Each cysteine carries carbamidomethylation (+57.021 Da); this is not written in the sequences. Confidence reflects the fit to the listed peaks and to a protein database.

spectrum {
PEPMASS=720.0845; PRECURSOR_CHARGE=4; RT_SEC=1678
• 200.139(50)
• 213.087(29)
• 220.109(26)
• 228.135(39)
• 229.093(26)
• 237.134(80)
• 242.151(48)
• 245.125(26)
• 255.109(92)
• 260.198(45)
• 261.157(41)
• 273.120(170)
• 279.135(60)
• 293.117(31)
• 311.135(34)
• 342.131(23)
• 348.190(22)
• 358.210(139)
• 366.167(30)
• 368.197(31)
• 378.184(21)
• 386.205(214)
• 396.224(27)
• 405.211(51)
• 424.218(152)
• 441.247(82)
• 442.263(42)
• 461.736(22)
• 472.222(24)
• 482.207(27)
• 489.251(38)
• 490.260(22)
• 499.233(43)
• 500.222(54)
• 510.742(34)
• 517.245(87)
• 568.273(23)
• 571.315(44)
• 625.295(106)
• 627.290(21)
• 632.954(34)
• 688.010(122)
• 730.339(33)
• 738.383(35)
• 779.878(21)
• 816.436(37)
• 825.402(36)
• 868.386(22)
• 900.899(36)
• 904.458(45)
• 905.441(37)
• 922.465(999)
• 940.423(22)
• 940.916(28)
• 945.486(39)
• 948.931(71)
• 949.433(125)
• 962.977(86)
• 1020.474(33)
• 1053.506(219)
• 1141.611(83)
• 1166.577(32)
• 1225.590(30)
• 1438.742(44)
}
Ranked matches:
1. YESFIGGNIPDESSYDINNHNIHNK (prob. 0.60)
Observed mass: 2876.309 Da
Peak labels: 261.16 is y(2), 293.12 is b(2), 632.95 is y(16)^3, 868.39 is b(8), 940.42 is y(16)-NH3^2, 948.93 is y(16)^2, 949.43 is y(16)^2 iso1
Probably co-isolated: VHNDEKPEAPVENVVEDLK, 3+, precursor 721.03. Ions: 237.13 is b(2), 260.20 is y(2), 945.49 is y(8), 1020.47 is b(9), 1141.61 is y(10), 1438.74 is y(13)

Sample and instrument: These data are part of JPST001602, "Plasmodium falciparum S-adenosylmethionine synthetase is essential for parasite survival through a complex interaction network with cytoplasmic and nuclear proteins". Experimental condition: organism: Plasmodium falciparum; strain: NF54; extract: streptavidin pull-down of biotinylated proteins; method: nanoLC-MS/MS Orbitrap Exploris 480 DDA positive mode. The protease here was trypsin. For these spectra the fragmentation method was HCD.